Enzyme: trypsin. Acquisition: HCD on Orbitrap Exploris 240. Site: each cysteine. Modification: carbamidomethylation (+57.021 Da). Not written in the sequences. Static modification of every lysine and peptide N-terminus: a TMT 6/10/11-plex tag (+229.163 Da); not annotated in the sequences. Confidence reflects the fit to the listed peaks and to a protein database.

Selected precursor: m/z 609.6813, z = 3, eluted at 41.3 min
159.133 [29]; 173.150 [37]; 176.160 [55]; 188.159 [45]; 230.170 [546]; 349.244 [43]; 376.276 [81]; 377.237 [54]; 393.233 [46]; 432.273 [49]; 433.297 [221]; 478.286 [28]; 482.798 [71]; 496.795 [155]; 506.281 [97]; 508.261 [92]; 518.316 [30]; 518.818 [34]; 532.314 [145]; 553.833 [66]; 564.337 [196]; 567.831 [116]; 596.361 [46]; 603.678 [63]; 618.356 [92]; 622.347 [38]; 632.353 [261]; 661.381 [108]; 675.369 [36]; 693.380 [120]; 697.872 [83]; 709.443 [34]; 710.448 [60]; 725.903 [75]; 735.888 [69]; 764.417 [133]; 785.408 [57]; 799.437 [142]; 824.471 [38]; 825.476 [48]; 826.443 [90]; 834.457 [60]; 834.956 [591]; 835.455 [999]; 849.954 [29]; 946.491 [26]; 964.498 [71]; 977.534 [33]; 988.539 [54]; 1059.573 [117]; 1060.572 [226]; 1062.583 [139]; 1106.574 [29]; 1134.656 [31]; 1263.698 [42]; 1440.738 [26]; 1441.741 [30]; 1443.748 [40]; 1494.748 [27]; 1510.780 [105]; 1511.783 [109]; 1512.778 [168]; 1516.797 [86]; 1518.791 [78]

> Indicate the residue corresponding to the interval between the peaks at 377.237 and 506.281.
Subtraction gives 129.044, which matches the residue mass of glutamate (E) (129.043).

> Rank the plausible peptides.
FEKEAAEMGK
Match probability: 0.99

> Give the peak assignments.
mz,ion
230.170,intact tag
349.244,a1+
376.276,y1+
377.237,b1+
432.273,b3++
433.297,y2+
478.286,a2+
496.795,b4++
506.281,b2+
532.314,b5++
564.337,y3+
567.831,b6++
603.678,precursor-H2O+++
632.353,b7++
661.381,y8++
675.369,y4-H2O+
693.380,y4+
697.872,b8++
725.903,y9++
764.417,y5+
835.455,y6+
946.491,y7-H2O+
964.498,y7+
1134.656,b6+
1263.698,b7+

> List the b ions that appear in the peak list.
b1, b2, b3, b4, b5, b6, b7 and b8.

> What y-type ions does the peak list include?
y1, y2, y3, y4, y5, y6, y7, y8 and y9.